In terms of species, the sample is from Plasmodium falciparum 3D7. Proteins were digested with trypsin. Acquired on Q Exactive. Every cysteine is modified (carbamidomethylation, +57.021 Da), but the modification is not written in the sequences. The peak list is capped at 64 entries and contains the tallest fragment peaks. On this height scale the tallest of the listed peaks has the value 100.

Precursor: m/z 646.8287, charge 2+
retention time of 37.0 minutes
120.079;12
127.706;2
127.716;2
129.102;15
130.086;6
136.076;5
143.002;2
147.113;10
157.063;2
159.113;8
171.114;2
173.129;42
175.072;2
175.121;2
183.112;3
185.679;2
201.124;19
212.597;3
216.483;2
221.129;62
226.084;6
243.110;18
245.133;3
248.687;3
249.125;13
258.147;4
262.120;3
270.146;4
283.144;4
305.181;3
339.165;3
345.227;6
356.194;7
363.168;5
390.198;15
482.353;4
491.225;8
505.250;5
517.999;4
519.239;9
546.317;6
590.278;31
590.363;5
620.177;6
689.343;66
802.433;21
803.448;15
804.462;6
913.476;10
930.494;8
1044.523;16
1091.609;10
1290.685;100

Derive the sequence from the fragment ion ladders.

At charge 2+, a precursor m/z of 646.8287 gives a neutral mass of 1291.643 Da.

The y ladder begins at 19.018 (water plus a proton) and is read from the C-terminus:
y1 147.113: +128.095 = K
y3 390.198: +243.085 = possibly D + Q, or E + N, or G + W (order not shown)
y4 519.239: +129.041 = E
y5 590.278: +71.039 = A
y6 689.343: +99.065 = V
y7 802.433: +113.090 = L/I
y8 930.494: +128.061 = Q
y9 1044.523: +114.029 = N
Last y ion to MH+: 248.13 = possibly F + T (order not shown)

b ions, from the N-terminus, starting at a proton (1.007):
b2 249.125: +248.118 = possibly F + T (order not shown)
b3 363.168: +114.043 = N
b4 491.225: +128.057 = Q

Reading, N- to C-terminus: [248.118]NQLVAE[243.085]K (unresolved stretches are given as masses). Read L as L or I.

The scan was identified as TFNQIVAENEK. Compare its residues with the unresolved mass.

TF accounts for the 248.118 gap (calc. 248.116).
NE accounts for the 243.085 gap (calc. 243.086).
Its calculated mass is 1291.641 Da, and the precursor gives 1291.643.

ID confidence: confident, 99%
Peak labels: y_1+ 147.113, y_3+ 390.198, y_4+ 519.239, y_5+ 590.278, y_6+ 689.343, y_7+ 802.433, y_8+ 930.494, y_9+ 1044.523, b_2+ 249.125, b_3+ 363.168, b_4+ 491.225, y_1-H2O+ 129.102, y_1-NH3+ 130.086, y_2-H2O+ 258.147, y_8-NH3+ 913.476, a_2+ 221.129, int VA 171.114, int NQ 243.110, int FN 262.120, int NQI 356.194, F immonium 120.079